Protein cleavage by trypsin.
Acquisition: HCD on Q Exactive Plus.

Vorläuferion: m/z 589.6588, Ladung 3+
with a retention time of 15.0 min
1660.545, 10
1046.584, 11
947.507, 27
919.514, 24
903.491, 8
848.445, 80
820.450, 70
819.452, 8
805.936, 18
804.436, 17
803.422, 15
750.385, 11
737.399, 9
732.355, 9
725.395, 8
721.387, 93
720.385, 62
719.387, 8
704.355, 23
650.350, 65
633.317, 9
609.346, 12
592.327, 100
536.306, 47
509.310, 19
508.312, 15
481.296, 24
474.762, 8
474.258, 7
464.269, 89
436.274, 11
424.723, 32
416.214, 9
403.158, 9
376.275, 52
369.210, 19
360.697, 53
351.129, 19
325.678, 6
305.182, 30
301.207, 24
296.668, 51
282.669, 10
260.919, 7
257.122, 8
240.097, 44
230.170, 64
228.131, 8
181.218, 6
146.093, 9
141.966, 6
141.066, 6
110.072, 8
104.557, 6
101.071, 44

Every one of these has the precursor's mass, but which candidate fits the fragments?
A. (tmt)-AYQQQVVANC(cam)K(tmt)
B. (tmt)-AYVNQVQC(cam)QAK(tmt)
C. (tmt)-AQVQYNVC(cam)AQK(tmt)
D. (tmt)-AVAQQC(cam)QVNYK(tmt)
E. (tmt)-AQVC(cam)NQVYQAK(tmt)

A, sequence (tmt)-AYQQQVVANC(cam)K(tmt).

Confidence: 0.99
Fragment assignments: 592.327 (b3) | 721.387 (y4) | 464.269 (b2) | 848.445 (b5) | 820.450 (y5) | 650.350 (y3) | 230.170 (intact tag) | 720.385 (b4) | 376.275 (y1) | 536.306 (y2) | 101.071 (immonium Q) | 947.507 (b6) | 919.514 (y6) | 301.207 (b1) | 704.355 (y4-17) | 803.422 (y5-17) | 1046.584 (b7) | 436.274 (a2) | 633.317 (y3-17) | 257.122 (int(QQ)) | 228.131 (int(QV)) | 325.678 (y3^2)